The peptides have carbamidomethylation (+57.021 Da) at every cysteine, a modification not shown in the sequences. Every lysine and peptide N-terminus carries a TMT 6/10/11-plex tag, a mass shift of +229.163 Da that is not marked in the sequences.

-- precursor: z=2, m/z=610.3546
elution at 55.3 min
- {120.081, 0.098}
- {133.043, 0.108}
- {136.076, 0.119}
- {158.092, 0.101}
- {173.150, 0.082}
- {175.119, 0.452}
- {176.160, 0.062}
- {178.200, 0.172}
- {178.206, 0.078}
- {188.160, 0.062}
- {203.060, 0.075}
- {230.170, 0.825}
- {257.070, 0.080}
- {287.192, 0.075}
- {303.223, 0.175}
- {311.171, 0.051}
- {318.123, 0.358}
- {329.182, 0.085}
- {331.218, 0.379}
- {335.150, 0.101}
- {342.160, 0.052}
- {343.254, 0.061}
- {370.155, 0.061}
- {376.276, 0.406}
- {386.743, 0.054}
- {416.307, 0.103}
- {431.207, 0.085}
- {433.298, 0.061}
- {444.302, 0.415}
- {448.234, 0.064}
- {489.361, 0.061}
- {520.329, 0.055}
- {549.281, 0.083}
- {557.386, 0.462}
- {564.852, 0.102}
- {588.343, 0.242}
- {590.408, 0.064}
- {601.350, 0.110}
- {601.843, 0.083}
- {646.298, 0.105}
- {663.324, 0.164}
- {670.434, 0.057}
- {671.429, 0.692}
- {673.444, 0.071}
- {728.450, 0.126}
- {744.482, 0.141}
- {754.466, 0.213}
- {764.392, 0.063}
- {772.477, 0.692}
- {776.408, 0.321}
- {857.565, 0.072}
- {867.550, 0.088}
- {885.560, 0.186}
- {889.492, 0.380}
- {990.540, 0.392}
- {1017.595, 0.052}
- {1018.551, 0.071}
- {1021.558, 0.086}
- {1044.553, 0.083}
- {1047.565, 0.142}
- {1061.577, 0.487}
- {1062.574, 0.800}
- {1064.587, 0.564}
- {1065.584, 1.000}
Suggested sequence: TILNTLCR
Match confidence: 99%
Mods: only the fixed ones
Elemental formula: C49[13C]4H95N14[15N]O15S
Calculated monoisotopic mass: 1218.6957 Da
Error: -0.9 ppm
Explained intensity: 54%
Precursor neutral mass: 1218.695 Da
Order not shown by the fragments: none
Fragment annotation: intact tag (230.17) | b4 (671.43) | b5 (772.48) | b3 (557.39) | y1 (175.12) | b2 (444.30) | y7 (889.49) | b1 (331.22) | y2-NH3 (318.12) | y6 (776.41) | b5-H2O (754.47) | b6 (885.56) | a1 (303.22) | y5 (663.32) | a5 (744.48) | p-H2O++ (601.35) | immonium C(cam) (133.04) | y5-NH3 (646.30) | a2 (416.31) | y1-NH3 (158.09) | y2 (335.15) | b6-H2O (867.55) | internal LNT (329.18) | y3-NH3 (431.21) | y4 (549.28) | p-NH3++ (601.84) | a6 (857.57) | y3 (448.23) | internal LNT-H2O (311.17)

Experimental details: The sample originates from Mus musculus. Experimental condition: run type: fraction series; material: liver; genotype: Hlcs floxed; time: 24 h fasted; tmt mix: eGFP-injected control and iCre-injected Hlcs liver knockout; fraction: 11. The proteins were cleaved with trypsin. Note that the data were acquired on Orbitrap Fusion Lumos with HCD fragmentation.